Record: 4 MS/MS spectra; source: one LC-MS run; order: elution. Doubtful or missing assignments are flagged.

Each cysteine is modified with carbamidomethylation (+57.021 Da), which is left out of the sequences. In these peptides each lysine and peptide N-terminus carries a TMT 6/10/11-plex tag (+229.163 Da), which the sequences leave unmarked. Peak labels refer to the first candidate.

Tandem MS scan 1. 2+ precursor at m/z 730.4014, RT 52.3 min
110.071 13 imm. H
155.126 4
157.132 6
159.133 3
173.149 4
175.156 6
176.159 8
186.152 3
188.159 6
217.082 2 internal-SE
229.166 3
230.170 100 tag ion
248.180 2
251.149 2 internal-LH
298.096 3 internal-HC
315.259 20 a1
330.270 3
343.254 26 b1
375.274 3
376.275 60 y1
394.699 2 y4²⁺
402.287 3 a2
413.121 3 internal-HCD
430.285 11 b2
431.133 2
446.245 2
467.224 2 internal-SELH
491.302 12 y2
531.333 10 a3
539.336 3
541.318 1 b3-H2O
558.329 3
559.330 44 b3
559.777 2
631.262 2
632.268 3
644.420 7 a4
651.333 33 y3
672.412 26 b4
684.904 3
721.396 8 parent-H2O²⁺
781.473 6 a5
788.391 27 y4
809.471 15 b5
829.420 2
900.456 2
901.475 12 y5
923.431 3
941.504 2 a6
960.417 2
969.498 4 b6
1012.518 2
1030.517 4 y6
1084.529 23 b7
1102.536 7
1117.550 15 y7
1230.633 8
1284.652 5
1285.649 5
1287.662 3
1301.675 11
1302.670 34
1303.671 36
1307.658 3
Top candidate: LSELHCDK
Posterior probability: 0.99
Mass error: -1.6 ppm; Intensity explained: 72%; Cleavages seen: 7 of 7; Precursor neutral mass: 1458.788 Da

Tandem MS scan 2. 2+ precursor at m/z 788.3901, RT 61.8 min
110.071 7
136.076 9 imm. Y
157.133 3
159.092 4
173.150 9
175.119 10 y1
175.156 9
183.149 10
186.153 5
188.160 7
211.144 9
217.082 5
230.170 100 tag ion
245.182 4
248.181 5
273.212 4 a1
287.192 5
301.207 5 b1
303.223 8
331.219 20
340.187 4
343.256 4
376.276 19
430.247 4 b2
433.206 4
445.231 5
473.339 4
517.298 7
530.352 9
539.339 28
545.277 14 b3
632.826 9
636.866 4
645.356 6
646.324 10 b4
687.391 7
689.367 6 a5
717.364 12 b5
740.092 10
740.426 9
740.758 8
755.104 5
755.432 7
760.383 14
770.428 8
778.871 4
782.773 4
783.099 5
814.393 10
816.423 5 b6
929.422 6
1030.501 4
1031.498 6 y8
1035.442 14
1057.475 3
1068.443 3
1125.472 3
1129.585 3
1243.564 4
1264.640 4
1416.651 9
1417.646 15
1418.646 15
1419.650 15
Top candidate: AEDTAVYYCVR
Posterior probability: 0.80
Next best: anything else, probability 0.20
Precursor neutral mass: 1574.766 Da

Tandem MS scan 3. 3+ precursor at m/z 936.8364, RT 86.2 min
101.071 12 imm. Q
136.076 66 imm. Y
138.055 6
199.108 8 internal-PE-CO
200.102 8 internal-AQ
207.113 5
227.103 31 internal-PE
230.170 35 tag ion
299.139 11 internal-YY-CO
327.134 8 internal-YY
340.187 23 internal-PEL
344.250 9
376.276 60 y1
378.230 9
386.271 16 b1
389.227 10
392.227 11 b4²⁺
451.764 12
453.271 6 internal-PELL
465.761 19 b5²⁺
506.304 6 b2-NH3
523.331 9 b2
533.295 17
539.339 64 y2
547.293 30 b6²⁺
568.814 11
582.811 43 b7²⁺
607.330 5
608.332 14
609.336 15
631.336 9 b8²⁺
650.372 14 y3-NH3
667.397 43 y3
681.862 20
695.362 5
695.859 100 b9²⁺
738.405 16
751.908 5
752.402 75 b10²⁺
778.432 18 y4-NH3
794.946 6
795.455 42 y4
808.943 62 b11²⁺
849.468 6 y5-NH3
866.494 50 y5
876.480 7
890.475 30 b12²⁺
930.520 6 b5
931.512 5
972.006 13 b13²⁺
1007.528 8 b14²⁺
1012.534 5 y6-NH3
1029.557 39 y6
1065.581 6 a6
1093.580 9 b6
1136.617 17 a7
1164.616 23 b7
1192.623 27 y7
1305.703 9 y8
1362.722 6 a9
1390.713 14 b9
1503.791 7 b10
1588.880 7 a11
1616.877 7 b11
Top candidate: RHPYFYAPELLYYAQQYK
Posterior probability: 0.99
Mass error: +1.2 ppm; Intensity explained: 86%; Cleavages seen: 16 of 17; Precursor neutral mass: 2807.487 Da

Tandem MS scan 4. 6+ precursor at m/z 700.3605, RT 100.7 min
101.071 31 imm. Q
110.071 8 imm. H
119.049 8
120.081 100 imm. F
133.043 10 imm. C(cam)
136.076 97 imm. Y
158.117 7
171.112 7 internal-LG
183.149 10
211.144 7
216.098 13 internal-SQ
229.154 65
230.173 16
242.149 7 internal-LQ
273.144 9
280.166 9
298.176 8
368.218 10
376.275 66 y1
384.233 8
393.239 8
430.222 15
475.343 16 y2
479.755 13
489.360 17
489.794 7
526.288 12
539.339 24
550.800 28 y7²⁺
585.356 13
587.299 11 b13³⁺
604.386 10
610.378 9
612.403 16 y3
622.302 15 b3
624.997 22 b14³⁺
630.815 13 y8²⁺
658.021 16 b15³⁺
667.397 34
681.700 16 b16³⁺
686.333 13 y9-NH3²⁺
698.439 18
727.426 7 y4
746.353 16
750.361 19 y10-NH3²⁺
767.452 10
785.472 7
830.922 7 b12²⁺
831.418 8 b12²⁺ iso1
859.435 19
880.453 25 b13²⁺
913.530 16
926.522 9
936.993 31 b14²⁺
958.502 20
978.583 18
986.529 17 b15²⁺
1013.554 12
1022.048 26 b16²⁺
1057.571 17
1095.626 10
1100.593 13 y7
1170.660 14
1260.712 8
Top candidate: YNDLGEEHFRGLVLVAFSQYLQQCPFEDHVK
Posterior probability: 0.90
Mass error: -0.0 ppm; Intensity explained: 56%; Cleavages seen: 12 of 30; Precursor neutral mass: 4196.119 Da

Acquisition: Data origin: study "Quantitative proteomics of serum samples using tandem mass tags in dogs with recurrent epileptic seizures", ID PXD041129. Sample origin: Canis lupus. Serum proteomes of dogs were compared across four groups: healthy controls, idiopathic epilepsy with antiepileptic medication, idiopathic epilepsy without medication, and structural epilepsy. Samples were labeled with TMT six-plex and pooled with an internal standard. Conditions of this sample: material: serum. Proteins were digested with trypsin. Spectrometer: Q Exactive.